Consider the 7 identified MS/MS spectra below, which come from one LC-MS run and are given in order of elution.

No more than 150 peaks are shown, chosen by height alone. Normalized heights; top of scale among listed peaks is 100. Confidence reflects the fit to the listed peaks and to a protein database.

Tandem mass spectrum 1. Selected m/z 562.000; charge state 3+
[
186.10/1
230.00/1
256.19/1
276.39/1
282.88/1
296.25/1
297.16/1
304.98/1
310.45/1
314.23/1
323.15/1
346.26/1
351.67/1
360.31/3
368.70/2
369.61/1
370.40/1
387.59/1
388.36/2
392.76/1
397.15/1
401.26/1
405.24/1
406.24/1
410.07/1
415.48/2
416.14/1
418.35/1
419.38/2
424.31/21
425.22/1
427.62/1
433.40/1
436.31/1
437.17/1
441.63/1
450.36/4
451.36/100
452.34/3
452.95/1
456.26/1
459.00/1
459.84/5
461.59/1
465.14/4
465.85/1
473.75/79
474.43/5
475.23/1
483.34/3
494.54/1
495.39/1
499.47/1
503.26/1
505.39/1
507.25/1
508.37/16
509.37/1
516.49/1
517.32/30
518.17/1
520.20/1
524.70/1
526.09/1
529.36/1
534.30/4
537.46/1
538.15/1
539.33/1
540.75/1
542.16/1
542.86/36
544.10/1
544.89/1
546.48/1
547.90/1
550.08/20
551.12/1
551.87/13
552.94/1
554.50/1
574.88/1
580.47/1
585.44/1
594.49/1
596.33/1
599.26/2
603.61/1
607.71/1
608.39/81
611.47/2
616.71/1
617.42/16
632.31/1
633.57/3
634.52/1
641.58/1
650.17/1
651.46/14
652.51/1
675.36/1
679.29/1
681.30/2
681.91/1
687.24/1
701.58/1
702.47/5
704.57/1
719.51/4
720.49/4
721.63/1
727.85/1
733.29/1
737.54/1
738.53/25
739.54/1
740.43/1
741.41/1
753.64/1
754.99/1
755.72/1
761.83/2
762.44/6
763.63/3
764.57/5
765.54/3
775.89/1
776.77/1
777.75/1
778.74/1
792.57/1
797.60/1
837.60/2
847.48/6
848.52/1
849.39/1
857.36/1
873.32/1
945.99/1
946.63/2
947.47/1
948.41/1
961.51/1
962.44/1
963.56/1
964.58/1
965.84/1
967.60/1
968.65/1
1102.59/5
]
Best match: [TMTpro]-TQGQQVSSLK[TMTpro], probability 0.99
Modified residues: a TMTpro tag on the N-terminus and a TMTpro tag on K10
Molecular formula: C60[13C]14H128N16[15N]4O23
Explained intensity: 71%
From protein: Enhancer of mRNA-decapping protein 3 (EDC3, Q96F86)
Interpreted peaks: 419.38 y5^2+ | 424.31 b5^2+ | 451.36 y1 | 452.34 y1 M+1 | 473.75 b6^2+ | 483.34 y6^2+ | 508.37 b7-H2O^2+ | 517.32 b7^2+ | 534.30 b2 | 551.87 b8-H2O^2+ | 608.39 b9-H2O^2+ | 617.42 b9^2+ | 633.57 y3-H2O | 634.52 y3-H2O M+1 | 651.46 y3 | 652.51 y3 M+1 | 702.47 b4-NH3 | 719.51 b4 | 738.53 y4 | 739.54 y4 M+1 | 837.60 y5 | 847.48 b5 | 848.52 b5 M+1 | 1102.59 b8-H2O

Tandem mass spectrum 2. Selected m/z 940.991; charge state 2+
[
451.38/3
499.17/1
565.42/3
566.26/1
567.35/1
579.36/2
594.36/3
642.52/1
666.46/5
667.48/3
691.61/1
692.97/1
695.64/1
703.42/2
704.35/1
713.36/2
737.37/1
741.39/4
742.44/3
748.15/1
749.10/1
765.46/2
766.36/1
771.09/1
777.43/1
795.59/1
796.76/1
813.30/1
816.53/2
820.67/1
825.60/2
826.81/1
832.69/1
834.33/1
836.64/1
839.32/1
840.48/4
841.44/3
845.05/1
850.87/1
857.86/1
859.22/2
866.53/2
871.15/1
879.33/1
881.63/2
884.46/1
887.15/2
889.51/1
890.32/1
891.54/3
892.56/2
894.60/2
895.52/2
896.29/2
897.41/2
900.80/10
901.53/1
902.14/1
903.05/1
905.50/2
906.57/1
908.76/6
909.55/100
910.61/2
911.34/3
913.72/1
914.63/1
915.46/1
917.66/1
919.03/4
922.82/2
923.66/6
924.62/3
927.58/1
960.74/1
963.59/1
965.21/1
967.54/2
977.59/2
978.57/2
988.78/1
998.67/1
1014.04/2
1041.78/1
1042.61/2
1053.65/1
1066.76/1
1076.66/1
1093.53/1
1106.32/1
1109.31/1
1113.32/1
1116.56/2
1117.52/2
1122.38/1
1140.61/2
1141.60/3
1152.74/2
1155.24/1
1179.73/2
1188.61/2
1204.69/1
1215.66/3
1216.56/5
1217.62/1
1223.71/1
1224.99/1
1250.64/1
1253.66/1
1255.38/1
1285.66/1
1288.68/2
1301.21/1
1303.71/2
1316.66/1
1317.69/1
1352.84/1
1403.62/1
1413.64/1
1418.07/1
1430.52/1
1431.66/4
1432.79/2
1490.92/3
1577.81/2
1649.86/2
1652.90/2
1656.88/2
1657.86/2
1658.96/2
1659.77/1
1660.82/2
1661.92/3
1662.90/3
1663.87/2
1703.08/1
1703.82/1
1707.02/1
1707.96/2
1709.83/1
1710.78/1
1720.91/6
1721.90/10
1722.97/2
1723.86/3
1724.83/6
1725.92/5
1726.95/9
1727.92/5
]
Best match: [TMTpro]-C[Carbamidomethyl]EFVM[Oxidation]EVTNK[TMTpro], probability 0.90
Modified residues: a TMTpro tag on the N-terminus, carbamidomethylation on C1, oxidation on M5 and a TMTpro tag on K10
Molecular formula: C69[13C]14H135N15[15N]4O25S2
Explained intensity: 9%
From protein: UTP--glucose-1-phosphate uridylyltransferase (UGP2, Q16851)
Interpreted peaks: 451.38 y1 | 565.42 y2 | 566.26 y2 M+1 | 594.36 b2 | 666.46 y3 | 667.48 y3 M+1 | 741.39 b3 | 765.46 y4 | 766.36 y4 M+1 | 840.48 b4 | 1215.66 b7 | 1288.68 a8

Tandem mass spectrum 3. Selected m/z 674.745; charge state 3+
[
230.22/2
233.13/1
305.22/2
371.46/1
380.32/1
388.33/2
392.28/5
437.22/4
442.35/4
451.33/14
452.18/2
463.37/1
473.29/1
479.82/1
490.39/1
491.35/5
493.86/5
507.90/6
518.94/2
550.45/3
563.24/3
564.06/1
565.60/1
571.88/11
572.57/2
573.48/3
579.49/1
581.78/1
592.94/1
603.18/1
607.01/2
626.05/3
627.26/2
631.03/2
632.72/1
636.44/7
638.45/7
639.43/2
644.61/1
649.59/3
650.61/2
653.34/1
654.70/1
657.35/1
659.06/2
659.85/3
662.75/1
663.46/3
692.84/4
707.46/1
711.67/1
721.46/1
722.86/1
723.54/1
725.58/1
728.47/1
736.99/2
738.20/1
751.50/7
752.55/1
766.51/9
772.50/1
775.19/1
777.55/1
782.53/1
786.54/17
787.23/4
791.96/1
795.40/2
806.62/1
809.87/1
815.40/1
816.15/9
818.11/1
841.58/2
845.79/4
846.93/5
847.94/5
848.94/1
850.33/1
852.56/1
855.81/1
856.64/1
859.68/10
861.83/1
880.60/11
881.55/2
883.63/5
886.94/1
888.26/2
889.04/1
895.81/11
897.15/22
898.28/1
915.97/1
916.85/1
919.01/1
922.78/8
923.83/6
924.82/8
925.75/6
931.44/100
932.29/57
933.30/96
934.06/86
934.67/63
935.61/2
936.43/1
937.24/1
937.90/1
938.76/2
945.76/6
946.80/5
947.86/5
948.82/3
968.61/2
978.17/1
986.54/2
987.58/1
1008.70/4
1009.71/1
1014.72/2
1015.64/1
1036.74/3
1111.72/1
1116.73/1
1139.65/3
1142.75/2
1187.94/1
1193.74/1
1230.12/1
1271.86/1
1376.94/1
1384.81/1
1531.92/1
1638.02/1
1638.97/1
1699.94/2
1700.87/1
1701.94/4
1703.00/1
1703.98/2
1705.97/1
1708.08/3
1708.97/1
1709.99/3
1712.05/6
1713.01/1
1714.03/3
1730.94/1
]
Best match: [TMTpro]-SVFLEQMK[TMTpro]K[TMTpro], probability 0.90
Modified residues: a TMTpro tag on the N-terminus, a TMTpro tag on K8 and a TMTpro tag on K9
Molecular formula: C74[13C]21H159N15[15N]6O23S
Explained intensity: 17%
From protein: eIF5-mimic protein 2 (BZW1, Q7L1Q6)
Interpreted peaks: 392.28 b1 | 442.35 y2^2+ | 451.33 y1 | 452.18 y1 M+1 | 491.35 b2 | 507.90 y3^2+ | 571.88 y4^2+ | 636.44 y5^2+ | 638.45 b3 | 639.43 b3 M+1 | 692.84 y6^2+ | 751.50 b4 | 752.55 b4 M+1 | 766.51 y7^2+ | 786.54 b8^2+ | 816.15 y8^2+ | 880.60 b5 | 881.55 b5 M+1 | 883.63 y2 | 1008.70 b6 | 1009.71 b6 M+1 | 1139.65 b7 | 1142.75 y4

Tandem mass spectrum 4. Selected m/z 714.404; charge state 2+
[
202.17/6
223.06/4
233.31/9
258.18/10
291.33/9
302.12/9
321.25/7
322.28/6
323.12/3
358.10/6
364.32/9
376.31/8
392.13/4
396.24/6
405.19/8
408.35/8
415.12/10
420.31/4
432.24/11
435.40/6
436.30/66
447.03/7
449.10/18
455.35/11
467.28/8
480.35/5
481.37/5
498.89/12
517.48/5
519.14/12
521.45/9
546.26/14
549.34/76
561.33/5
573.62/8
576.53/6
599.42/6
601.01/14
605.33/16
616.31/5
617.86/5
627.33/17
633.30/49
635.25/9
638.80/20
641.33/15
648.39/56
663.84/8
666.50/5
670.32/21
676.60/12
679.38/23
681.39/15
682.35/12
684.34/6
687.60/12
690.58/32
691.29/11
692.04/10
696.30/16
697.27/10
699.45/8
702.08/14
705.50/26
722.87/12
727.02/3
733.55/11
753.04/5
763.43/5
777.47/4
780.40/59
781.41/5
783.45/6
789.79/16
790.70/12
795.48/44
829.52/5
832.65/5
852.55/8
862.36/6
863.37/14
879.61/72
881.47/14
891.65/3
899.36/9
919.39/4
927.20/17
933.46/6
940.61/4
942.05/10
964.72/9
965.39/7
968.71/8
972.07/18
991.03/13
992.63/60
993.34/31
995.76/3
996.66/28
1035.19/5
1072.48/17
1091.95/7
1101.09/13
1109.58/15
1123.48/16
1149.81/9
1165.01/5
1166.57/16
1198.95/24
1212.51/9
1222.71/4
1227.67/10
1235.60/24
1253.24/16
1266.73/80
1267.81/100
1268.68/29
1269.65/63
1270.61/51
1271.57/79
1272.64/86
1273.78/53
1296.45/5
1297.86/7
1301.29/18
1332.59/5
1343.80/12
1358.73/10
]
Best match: [TMTpro]-MIVFGGSLGSR, probability 0.99
Modified residues: a TMTpro tag on the N-terminus
Molecular formula: C57[13C]7H107N15[15N]2O17S
Explained intensity: 31%
From protein: F-box only protein 42 (FBXO42, Q6P3S6)
Interpreted peaks: 302.12 y3-NH3 | 408.35 a1 | 432.24 y4 | 436.30 b1 | 519.14 y5 | 549.34 b2 | 616.31 y7-NH3 | 633.30 y7 | 648.39 b3 | 705.50 parent-H2O^2+ | 763.43 y8-NH3 | 777.47 b4-H2O | 780.40 y8 | 781.41 y8 M+1 | 795.48 b4 | 852.55 b5 | 862.36 y9-NH3 | 879.61 y9 | 891.65 b6-H2O | 992.63 y10 | 996.66 b7 | 1109.58 b8 | 1166.57 b9 | 1235.60 b10-H2O

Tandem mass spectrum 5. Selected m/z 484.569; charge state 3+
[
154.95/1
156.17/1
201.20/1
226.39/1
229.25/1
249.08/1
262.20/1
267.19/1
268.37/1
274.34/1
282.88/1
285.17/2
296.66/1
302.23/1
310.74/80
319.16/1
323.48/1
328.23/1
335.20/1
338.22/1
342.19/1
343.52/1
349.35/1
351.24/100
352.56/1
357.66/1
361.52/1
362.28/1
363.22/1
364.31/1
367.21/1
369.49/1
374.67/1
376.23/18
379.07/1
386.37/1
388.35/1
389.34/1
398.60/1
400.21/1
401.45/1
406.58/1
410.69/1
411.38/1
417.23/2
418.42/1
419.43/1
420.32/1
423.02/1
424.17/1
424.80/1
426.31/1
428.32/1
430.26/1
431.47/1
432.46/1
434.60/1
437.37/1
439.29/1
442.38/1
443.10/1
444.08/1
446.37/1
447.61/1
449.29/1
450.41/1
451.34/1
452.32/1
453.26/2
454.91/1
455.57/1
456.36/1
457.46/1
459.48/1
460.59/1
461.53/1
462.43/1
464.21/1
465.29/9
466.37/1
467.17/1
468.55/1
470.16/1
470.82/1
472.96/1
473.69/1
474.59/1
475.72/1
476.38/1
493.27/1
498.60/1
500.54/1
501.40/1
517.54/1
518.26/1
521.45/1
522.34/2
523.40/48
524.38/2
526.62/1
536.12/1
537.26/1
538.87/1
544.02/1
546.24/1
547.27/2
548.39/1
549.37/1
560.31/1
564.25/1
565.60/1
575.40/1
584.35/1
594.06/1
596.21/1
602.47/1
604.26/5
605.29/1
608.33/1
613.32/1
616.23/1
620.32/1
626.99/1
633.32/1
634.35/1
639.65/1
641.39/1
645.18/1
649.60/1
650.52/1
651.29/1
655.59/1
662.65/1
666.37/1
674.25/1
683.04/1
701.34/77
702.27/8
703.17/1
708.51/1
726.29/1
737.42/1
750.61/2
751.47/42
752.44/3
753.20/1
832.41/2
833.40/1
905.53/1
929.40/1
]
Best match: [TMTpro]-AFPMPGFDEH, probability 0.99
Modified residues: a TMTpro tag on the N-terminus
Molecular formula: C61[13C]7H95N13[15N]2O18S
Explained intensity: 90%
From protein: Serine hydroxymethyltransferase, mitochondrial (SHMT2, P34897)
Interpreted peaks: 310.74 b3^2+ | 351.24 y6^2+ | 376.23 b1 | 465.29 y8^2+ | 523.40 b2 | 524.38 b2 M+1 | 604.26 y5 | 605.29 y5 M+1 | 701.34 y6 | 702.27 y6 M+1 | 751.47 b4 | 752.44 b4 M+1

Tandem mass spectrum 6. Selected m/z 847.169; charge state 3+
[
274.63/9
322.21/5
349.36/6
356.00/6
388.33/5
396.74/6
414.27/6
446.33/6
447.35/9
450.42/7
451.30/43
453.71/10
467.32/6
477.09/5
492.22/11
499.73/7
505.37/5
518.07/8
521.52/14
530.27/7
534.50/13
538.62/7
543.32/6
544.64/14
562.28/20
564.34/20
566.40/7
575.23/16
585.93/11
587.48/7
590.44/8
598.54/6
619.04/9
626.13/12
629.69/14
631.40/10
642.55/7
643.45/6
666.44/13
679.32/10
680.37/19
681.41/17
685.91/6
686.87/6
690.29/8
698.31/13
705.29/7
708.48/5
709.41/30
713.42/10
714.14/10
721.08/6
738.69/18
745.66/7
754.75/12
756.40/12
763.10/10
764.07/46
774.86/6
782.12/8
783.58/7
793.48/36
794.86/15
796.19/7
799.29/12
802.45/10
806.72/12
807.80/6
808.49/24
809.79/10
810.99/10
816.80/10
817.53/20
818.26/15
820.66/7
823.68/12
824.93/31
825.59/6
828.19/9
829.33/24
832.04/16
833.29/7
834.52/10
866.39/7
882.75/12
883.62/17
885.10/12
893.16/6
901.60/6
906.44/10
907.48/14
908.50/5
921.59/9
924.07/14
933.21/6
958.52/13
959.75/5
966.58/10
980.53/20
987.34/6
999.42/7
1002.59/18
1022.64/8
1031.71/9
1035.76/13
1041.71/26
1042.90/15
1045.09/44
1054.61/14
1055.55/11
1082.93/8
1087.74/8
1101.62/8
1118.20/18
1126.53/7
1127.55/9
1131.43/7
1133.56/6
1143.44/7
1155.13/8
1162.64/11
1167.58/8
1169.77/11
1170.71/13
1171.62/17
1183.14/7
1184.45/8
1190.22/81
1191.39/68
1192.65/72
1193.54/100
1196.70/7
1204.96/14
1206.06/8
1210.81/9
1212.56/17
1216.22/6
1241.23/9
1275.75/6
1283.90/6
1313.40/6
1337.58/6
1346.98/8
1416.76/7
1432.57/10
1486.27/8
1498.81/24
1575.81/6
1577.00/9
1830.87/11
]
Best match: [TMTpro]-GSIFVVFDSIESAK[TMTpro]K[TMTpro], probability 0.99
Modified residues: a TMTpro tag on the N-terminus, a TMTpro tag on K14 and a TMTpro tag on K15
Molecular formula: C99[13C]21H194N20[15N]6O32
Explained intensity: 19%
From protein: Lupus La protein (SSB, P05455)
Interpreted peaks: 451.30 y1 | 521.52 y4^2+ | 562.28 b3 | 642.55 y6^2+ | 709.41 b4 | 793.48 b12^2+ | 808.49 b5 | 883.62 y2 | 907.48 b6 | 908.50 b6 M+1 | 1041.71 y4 | 1042.90 y4 M+1 | 1045.09 b14^2+ | 1054.61 b7 | 1055.55 b7 M+1 | 1169.77 b8 | 1170.71 y5 | 1283.90 y6 | 1498.81 b11

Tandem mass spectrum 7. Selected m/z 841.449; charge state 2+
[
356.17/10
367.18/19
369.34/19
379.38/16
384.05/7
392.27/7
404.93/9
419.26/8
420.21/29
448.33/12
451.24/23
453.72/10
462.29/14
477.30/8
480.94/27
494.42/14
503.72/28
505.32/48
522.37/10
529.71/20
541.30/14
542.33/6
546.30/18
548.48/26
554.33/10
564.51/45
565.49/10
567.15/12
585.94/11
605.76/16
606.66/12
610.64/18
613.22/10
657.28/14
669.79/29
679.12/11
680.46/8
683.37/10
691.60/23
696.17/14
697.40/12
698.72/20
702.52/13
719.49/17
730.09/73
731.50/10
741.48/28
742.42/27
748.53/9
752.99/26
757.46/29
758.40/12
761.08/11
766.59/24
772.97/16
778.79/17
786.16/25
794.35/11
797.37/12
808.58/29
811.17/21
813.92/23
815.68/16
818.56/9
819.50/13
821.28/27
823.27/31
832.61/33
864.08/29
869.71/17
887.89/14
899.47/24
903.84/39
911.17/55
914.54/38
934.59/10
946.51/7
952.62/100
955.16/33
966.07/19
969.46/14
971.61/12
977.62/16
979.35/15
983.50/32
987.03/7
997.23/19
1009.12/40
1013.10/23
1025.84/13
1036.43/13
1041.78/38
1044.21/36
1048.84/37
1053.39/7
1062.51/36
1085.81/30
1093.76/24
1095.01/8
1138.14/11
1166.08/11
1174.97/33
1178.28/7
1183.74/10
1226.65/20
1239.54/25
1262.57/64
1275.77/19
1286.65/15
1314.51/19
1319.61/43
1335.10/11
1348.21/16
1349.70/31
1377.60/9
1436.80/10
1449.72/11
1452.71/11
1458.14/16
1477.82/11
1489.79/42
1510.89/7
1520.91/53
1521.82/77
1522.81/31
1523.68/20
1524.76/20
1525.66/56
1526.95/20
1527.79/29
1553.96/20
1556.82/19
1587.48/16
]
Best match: [TMTpro]-DFYPLTFFTAR, probability 0.90
Modified residues: a TMTpro tag on the N-terminus
Molecular formula: C76[13C]7H117N15[15N]2O20
Explained intensity: 13%
From protein: Probable helicase with zinc finger domain (HELZ, P42694)
Interpreted peaks: 392.27 a1 | 420.21 b1 | 494.42 y4 | 567.15 b2 | 702.52 a3 | 832.61 parent-H2O^2+ | 952.62 y8 | 1041.78 b6 | 1262.57 y10 | 1436.80 b9 | 1489.79 b10-H2O

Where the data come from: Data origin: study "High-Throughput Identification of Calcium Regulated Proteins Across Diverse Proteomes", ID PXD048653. Organism(s): Homo sapiens. The sample: strain: HEK293T; material: cell lysate, soluble fraction after heating; treatment: thermal gradient 42-62 °C (PISA); fraction: 3. Proteins were subjected to digestion with trypsin. These are CID spectra acquired on Orbitrap Eclipse. Expect fragment mass errors of up to 0.5 m/z.